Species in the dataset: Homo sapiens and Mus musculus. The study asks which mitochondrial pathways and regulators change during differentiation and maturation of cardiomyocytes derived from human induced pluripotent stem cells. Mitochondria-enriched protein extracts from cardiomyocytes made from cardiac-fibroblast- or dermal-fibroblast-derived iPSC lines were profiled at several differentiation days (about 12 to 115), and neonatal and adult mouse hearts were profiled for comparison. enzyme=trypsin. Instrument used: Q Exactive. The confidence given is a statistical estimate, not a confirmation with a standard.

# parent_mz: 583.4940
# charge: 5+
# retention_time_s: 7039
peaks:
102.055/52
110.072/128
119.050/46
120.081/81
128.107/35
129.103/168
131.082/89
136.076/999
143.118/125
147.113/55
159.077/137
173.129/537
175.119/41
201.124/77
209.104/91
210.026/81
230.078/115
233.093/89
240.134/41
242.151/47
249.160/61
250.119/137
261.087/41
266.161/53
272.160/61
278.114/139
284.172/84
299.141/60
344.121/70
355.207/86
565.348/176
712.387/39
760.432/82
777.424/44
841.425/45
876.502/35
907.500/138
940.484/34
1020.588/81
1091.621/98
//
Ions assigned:
147.113 → y1
284.172 → y2
355.207 → y3
565.348 → y5
712.387 → y6
841.425 → y7
940.484 → y8
159.077 → b2
272.160 → b3
129.103 → y1-H2O
266.161 → y2-H2O
777.424 → y7-CH4SO
131.082 → a2
209.104 → internal AH
242.151 → internal LQ
250.119 → internal YN-CO
278.114 → internal YN
102.055 → immonium E
110.072 → immonium H
136.076 → immonium Y
Likeliest peptide: TGLYNYYDDEKEKLQIVEM[Oxidation]PLAHK
Posterior probability: 90%
Modified residues: oxidation on M19; Monoisotopic mass: 2912.4266 Da; Intensity explained: 58%; Cleavages seen: 9 of 23; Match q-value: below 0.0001; Source protein: Serpin H1 (SERPINH1, P50454); Order not fixed by the main ion series: T1-G2, Y4-I16, P20-L21